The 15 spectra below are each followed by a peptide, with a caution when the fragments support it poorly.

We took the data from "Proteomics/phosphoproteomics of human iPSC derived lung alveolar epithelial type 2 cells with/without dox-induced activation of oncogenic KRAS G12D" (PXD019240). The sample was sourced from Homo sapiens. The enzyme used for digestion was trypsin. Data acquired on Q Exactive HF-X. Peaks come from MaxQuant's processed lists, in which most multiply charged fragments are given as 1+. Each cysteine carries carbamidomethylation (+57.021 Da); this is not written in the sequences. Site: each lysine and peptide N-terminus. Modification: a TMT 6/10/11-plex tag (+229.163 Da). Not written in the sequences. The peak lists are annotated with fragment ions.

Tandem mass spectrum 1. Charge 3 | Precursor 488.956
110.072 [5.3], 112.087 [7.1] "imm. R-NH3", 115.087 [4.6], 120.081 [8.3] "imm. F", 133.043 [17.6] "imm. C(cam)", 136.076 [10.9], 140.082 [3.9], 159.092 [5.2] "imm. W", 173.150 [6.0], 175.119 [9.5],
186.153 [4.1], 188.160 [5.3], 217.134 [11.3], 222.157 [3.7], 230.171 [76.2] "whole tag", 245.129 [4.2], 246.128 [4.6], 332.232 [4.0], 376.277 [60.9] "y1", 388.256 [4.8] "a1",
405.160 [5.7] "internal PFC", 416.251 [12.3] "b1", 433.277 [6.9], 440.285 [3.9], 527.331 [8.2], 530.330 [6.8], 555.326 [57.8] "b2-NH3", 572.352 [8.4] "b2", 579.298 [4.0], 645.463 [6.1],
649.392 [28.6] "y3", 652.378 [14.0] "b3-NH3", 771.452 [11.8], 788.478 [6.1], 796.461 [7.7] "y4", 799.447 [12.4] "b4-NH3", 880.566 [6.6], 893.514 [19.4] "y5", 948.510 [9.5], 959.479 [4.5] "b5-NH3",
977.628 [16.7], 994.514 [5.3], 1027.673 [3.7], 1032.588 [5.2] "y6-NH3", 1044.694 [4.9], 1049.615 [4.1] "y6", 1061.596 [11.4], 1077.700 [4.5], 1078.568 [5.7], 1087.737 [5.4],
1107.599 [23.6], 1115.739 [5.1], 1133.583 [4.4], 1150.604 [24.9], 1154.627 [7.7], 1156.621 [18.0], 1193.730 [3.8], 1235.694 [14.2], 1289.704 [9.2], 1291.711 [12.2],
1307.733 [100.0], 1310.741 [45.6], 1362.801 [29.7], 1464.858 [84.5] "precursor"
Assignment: WRPFCLK 0.99
Formula: C64[13C]8H111N15[15N]2O13S

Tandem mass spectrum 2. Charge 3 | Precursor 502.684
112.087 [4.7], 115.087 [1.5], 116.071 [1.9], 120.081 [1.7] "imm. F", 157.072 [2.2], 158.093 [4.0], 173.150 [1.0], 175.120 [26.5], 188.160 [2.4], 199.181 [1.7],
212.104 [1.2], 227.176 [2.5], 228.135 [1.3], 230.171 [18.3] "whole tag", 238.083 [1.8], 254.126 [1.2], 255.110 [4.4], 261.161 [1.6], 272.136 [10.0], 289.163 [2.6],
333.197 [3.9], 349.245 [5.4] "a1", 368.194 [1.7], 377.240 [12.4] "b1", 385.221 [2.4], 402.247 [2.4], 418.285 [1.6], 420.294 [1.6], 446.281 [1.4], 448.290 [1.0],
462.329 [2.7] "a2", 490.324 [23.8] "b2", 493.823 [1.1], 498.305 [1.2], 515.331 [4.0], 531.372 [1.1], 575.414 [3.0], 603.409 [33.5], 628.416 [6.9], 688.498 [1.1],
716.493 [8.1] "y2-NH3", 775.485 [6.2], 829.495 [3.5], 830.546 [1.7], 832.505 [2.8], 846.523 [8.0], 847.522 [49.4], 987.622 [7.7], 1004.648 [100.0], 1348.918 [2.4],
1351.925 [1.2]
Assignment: FLGLIKK 0.55

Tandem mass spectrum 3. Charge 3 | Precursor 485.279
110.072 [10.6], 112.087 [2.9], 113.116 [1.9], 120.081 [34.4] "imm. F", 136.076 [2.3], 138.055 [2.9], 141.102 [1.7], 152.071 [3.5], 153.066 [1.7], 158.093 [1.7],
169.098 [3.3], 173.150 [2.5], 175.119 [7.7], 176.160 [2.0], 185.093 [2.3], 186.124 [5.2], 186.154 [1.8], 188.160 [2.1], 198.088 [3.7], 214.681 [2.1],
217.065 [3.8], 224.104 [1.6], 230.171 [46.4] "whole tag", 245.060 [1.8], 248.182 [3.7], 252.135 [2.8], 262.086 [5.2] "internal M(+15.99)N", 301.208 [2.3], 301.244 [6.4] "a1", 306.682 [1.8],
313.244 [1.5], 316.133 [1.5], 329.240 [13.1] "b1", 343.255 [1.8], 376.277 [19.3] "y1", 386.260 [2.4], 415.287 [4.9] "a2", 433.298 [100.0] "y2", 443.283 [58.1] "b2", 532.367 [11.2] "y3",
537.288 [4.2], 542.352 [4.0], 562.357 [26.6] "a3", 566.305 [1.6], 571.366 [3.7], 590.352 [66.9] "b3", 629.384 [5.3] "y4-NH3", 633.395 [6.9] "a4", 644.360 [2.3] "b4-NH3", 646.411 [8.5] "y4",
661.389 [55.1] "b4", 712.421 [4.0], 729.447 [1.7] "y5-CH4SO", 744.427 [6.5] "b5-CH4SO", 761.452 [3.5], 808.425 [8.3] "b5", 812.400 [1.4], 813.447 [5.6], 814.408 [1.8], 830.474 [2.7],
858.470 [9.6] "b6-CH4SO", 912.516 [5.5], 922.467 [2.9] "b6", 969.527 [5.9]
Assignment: VNFAM(+15.99)NVGK 0.99
Formula: C59[13C]8H110N14[15N]2O17S

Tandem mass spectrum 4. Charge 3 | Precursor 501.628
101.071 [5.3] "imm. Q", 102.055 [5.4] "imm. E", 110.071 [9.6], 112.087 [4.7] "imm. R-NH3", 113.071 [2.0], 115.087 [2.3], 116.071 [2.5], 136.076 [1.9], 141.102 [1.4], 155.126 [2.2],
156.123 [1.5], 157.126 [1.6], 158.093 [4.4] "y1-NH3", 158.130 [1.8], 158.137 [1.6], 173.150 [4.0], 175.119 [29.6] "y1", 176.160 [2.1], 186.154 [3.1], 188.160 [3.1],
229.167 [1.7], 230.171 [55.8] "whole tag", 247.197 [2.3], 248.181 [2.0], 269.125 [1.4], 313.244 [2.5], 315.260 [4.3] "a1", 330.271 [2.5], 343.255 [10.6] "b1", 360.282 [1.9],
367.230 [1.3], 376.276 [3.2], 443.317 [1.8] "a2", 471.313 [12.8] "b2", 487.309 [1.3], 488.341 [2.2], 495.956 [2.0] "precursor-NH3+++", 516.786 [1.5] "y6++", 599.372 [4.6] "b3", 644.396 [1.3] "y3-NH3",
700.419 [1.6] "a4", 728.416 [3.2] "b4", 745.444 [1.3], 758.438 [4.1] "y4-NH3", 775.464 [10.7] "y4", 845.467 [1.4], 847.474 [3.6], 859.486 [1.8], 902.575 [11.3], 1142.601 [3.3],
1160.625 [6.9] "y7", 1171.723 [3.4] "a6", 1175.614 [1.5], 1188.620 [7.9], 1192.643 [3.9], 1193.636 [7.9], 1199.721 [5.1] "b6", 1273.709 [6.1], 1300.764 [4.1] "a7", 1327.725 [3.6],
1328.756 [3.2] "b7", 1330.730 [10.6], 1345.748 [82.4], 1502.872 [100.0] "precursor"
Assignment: LQQENKER 0.95
Formula: C58[13C]8H113N17[15N]2O20

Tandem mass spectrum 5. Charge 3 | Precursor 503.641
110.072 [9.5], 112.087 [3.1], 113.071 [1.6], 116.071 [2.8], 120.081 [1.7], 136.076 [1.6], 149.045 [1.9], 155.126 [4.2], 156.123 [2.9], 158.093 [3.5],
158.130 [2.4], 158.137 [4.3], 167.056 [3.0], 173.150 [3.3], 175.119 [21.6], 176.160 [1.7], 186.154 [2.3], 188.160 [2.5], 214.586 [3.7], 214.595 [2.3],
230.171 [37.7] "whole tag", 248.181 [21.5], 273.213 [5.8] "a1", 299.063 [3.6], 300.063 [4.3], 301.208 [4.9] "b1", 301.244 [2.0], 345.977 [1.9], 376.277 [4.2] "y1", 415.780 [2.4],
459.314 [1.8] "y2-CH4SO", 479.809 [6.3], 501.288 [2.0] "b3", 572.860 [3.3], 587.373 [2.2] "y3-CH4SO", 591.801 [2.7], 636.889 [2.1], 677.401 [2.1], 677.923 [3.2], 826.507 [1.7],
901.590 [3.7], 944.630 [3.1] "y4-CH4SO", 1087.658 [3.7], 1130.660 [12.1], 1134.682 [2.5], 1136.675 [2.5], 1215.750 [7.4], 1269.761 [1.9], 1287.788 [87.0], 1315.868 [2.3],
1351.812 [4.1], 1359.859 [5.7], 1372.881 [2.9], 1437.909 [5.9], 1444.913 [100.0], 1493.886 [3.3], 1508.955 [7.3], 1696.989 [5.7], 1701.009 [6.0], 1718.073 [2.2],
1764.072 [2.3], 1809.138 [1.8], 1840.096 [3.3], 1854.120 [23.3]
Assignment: AAEKQM(+15.99)K 0.90
Formula: C57[13C]12H120N13[15N]3O18S

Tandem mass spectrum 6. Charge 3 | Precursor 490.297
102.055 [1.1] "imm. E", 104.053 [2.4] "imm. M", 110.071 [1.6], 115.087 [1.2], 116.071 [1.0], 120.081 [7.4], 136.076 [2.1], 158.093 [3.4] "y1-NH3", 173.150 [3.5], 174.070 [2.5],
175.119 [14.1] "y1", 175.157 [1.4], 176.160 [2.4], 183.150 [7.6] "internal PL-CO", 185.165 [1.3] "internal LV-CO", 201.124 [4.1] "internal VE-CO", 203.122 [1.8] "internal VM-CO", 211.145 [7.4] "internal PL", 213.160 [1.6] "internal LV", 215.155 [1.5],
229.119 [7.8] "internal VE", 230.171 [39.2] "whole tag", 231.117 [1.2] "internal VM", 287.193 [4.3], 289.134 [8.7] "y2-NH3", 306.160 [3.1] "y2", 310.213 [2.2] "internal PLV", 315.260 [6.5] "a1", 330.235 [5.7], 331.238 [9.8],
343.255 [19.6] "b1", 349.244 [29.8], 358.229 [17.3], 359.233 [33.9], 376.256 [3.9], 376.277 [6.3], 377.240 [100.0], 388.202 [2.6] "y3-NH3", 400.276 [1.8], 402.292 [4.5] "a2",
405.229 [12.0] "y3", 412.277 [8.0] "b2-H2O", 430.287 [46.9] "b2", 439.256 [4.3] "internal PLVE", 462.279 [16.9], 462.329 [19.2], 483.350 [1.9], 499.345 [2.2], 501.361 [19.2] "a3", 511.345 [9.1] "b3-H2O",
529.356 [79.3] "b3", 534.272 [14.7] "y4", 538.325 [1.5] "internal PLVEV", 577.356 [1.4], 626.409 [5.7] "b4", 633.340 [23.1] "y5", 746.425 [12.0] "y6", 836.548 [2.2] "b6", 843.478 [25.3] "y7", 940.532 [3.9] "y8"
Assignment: LSVPPLVEVMR 0.99
Formula: C64[13C]4H118N15[15N]O17S

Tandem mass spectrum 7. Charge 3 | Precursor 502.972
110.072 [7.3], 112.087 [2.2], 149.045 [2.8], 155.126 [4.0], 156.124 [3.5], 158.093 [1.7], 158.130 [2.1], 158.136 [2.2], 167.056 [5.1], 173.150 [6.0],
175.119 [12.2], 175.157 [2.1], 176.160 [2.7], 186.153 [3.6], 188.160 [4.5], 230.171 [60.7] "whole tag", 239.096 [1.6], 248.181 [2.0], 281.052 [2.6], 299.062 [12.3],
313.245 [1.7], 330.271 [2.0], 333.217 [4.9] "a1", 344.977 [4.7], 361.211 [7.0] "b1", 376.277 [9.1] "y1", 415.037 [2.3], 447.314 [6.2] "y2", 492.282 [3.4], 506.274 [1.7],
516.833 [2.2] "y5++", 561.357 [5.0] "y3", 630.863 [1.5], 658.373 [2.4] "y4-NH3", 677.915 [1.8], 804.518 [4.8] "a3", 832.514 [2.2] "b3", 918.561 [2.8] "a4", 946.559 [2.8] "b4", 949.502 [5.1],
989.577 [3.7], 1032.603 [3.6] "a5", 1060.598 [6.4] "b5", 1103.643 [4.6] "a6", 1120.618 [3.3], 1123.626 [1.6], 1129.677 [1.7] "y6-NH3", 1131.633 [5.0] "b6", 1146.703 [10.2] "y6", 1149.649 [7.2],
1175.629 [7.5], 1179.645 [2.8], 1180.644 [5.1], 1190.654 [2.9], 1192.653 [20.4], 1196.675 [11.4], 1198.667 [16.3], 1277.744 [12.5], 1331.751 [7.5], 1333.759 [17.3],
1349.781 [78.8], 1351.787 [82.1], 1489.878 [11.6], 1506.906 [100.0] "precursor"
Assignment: MNKNNAK 0.90
Formula: C56[13C]12H118N15[15N]3O17S

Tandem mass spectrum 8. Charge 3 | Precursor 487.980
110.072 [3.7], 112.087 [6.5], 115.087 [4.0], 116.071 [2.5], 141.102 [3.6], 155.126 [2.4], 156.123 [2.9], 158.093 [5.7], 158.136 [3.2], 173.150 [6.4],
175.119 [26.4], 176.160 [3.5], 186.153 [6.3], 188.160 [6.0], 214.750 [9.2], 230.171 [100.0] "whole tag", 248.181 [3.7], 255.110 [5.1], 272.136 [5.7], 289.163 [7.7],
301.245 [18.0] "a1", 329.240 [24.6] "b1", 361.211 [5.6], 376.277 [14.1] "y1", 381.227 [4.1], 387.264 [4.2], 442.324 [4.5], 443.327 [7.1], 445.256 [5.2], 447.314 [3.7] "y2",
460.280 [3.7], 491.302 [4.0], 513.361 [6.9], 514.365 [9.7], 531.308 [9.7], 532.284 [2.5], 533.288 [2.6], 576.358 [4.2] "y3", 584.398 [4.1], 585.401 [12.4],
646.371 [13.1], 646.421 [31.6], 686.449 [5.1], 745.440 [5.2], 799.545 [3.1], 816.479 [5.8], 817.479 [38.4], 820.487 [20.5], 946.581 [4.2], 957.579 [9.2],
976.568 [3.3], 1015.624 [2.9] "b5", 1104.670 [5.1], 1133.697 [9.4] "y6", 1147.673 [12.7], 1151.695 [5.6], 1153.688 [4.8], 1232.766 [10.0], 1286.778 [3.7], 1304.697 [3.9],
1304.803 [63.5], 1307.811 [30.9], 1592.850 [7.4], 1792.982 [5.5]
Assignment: VAEKEAK 0.90
Formula: C57[13C]12H119N12[15N]3O18

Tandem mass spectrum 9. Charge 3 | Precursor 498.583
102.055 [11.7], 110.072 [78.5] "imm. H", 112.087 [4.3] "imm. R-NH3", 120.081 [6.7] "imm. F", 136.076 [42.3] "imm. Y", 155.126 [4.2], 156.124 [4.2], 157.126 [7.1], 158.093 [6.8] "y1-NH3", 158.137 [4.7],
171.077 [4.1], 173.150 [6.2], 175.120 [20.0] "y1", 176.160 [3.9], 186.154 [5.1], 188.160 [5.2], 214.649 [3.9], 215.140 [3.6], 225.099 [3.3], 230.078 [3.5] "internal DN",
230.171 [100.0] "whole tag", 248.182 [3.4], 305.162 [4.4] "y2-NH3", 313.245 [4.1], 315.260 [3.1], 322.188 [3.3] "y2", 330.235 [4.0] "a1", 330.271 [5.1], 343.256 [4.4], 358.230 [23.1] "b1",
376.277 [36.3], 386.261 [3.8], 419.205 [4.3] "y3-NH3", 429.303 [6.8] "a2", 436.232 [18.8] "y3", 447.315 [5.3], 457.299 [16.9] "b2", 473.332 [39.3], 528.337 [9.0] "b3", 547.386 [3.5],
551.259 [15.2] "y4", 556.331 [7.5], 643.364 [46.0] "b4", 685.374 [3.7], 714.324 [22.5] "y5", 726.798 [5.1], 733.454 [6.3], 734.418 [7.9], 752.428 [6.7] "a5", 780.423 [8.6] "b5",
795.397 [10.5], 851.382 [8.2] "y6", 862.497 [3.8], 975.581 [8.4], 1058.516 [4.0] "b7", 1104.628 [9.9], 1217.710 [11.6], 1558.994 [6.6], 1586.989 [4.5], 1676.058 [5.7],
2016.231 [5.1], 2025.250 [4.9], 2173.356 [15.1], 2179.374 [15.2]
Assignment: QVADHYDNFR 0.99
Formula: C63[13C]4H97N18[15N]O20

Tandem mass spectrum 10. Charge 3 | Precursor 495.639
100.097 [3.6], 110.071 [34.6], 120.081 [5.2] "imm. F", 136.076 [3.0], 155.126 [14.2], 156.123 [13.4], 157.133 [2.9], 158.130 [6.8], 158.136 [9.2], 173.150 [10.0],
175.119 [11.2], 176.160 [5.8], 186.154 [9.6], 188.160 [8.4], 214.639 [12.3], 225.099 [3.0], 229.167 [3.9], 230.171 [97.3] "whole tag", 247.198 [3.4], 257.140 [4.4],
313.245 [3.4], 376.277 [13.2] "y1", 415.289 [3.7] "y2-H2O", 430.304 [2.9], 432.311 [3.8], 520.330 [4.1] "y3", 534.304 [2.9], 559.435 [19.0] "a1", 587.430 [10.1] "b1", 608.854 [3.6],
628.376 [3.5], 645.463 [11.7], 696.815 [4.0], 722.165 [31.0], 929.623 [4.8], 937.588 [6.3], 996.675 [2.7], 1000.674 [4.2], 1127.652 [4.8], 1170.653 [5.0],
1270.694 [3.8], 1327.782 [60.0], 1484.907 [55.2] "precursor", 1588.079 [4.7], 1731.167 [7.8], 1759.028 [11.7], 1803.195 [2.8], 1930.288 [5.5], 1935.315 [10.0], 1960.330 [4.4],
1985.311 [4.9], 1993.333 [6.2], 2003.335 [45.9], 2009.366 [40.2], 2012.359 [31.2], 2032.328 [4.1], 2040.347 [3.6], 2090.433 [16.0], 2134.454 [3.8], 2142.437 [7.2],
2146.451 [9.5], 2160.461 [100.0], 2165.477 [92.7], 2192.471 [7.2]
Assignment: KSSGFSGK 0.90
Formula: C58[13C]12H116N13[15N]3O18

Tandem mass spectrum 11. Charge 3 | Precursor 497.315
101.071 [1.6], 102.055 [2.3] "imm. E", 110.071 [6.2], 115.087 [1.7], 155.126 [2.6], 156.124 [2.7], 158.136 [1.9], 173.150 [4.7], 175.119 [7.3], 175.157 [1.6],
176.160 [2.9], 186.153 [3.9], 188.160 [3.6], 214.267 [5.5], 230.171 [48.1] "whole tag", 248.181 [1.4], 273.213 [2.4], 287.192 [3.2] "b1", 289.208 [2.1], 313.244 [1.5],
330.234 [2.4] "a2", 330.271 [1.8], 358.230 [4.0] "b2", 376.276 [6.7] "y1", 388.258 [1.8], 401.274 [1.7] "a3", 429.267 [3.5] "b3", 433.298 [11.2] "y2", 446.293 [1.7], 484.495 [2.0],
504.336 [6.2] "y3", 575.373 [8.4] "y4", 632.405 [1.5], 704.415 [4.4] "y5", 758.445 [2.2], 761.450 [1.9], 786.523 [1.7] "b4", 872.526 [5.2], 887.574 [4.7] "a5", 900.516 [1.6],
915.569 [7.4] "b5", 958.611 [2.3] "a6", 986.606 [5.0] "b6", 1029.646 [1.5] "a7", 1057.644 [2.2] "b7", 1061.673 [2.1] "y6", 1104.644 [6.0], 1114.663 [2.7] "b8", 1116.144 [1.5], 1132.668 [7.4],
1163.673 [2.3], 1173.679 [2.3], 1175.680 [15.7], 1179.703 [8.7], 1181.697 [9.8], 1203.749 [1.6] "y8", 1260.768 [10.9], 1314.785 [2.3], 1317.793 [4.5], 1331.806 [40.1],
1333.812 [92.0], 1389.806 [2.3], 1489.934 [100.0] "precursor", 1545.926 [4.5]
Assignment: GAAKEAAGK 0.90
Formula: C57[13C]12H119N14[15N]3O18

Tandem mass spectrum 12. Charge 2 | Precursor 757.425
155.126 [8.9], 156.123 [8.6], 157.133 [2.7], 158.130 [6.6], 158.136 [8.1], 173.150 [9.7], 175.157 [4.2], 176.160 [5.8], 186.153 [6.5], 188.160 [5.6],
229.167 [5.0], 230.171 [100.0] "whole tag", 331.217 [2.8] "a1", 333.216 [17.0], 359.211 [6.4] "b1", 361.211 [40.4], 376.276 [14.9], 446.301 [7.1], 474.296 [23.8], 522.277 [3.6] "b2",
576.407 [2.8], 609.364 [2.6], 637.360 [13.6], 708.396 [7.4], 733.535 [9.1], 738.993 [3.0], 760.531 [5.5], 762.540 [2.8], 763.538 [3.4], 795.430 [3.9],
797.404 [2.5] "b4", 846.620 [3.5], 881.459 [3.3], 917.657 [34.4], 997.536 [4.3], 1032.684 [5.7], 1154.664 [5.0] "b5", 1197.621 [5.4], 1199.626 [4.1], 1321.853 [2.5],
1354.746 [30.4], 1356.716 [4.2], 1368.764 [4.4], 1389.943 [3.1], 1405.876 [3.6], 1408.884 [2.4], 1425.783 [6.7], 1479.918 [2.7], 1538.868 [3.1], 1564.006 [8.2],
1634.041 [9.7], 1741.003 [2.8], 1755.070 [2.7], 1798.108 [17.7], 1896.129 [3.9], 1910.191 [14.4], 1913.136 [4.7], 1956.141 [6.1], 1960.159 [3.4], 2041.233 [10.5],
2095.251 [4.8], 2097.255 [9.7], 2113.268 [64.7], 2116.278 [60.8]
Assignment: EYFQKVNQ 0.90
Formula: C64[13C]8H110N14[15N]2O19

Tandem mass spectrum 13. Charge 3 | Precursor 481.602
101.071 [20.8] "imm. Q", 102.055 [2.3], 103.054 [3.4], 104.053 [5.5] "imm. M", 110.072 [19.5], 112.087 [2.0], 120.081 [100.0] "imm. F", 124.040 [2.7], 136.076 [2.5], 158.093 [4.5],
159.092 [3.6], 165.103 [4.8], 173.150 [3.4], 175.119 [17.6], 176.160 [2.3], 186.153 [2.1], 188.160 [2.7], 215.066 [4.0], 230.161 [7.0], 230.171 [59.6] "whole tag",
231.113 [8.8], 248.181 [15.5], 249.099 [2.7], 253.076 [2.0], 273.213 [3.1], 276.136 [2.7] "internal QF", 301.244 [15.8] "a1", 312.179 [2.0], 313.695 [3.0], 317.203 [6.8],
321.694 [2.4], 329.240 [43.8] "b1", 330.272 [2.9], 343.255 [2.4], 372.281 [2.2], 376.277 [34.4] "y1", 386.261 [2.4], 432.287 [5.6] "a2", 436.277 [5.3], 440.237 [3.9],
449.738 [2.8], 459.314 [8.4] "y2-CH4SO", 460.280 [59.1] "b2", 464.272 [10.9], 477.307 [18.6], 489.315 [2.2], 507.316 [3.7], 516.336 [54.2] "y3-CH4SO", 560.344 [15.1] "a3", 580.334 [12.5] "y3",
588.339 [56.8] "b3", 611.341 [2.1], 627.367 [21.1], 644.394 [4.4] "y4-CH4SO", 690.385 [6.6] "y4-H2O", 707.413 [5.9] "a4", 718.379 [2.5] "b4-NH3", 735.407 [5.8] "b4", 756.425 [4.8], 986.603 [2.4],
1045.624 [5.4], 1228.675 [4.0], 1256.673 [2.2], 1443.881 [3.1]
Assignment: VMQFQGM(+15.99)K 0.99
Formula: C58[13C]8H109N13[15N]2O16S2

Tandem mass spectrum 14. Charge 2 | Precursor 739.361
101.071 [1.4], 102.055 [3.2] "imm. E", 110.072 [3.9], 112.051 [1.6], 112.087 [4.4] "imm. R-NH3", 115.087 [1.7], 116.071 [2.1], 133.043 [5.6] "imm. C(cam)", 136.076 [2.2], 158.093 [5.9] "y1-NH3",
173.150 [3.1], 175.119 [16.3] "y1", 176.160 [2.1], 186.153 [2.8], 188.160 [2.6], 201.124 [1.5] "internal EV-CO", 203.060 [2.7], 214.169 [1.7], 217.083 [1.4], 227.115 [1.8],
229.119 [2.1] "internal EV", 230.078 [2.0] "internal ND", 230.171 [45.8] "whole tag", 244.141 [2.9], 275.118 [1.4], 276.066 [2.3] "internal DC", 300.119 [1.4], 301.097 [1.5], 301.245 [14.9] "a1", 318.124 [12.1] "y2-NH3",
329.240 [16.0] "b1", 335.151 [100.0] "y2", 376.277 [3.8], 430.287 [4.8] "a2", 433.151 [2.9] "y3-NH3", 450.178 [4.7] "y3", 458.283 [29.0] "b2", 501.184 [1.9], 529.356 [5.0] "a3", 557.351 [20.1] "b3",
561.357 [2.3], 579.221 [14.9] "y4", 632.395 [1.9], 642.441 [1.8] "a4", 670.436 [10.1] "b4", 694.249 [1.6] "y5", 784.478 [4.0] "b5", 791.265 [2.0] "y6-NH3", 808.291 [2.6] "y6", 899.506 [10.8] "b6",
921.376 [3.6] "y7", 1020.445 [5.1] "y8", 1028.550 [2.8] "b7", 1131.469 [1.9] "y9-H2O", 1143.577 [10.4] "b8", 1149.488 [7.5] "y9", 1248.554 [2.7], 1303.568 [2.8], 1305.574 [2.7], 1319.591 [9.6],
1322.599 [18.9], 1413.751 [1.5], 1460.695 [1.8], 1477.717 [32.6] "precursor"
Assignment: VEVLNDEDCR 0.99
Formula: C57[13C]4H101N16[15N]O23S

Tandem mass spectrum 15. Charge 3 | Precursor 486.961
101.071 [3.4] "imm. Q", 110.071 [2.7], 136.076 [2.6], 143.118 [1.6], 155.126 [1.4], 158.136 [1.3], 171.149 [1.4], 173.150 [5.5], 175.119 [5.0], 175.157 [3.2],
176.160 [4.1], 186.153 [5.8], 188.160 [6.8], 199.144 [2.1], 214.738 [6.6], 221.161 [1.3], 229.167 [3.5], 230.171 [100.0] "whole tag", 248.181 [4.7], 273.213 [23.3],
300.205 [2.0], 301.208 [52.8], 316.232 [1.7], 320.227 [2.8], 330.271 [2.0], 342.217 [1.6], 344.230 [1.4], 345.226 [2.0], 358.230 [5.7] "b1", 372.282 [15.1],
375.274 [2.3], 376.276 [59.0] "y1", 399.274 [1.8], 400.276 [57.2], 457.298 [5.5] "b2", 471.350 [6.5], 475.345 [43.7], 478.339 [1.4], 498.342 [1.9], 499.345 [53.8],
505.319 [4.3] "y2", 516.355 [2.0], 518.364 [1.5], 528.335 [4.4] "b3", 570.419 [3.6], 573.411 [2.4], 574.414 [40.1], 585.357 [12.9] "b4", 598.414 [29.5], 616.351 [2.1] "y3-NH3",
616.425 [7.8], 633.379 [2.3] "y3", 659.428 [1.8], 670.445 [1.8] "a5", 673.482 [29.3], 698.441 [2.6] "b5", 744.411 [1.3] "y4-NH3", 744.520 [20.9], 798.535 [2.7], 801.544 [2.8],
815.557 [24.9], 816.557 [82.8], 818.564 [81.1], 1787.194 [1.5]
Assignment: QVAGLQQEK 0.90
Formula: C58[13C]8H113N15[15N]2O19